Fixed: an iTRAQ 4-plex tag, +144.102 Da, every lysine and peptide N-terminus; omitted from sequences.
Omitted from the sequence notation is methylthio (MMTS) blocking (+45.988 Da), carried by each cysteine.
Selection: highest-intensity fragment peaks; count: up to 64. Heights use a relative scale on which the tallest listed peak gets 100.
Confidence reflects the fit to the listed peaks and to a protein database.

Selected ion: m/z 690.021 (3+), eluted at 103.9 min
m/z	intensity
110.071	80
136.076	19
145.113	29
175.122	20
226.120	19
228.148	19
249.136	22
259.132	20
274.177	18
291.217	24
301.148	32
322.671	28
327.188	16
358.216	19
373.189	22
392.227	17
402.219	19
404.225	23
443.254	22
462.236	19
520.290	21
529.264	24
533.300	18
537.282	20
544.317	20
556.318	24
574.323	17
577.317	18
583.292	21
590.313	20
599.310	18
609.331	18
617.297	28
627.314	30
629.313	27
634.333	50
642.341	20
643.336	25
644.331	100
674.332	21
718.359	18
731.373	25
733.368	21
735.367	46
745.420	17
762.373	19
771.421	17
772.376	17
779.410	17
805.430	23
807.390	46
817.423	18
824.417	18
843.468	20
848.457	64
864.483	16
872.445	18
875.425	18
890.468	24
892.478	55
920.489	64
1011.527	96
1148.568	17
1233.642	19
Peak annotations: {"y1": 175.122, "y4": 537.282, "y5": 634.333, "y6": 735.367, "y7": 848.457, "y8": 1011.527, "y9": 1148.568, "b4": 644.331, "b4^2+": 322.671, "b5": 807.390, "b6": 920.489, "b7^2+": 529.264, "y5-NH3": 617.297, "y6-NH3": 718.359, "y14-H2O^2+": 875.425, "b4-NH3": 627.314, "a6": 892.478, "internal PQ": 226.120, "internal PQF": 373.189, "imm. H": 110.071, "imm. Y": 136.076}
Assignment: RMPDYIHYITPQFSR (almost certain, 99%)
Modifications: only the fixed ones
Calculated monoisotopic mass: 2067.0482 Da
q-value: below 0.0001
From protein: Phosphoribulokinase (DN052_05595, A0A2W1KUC0)
Location: 186-200
Neutral mass: 2067.041 Da
Order not fixed by the main ion series: R1-D4, Q12-S14

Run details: Sample organism: Acidithiobacillus ferrooxidans ATCC 53993. Sample details: strain: ATCC 53993; material: cells; itraq mix: control (114), adapted to 100 mM CdSO4 (115), 60 min shock in 75 mM CdSO4 (116). The proteins had been digested by trypsin. Recorded on TripleTOF 5600.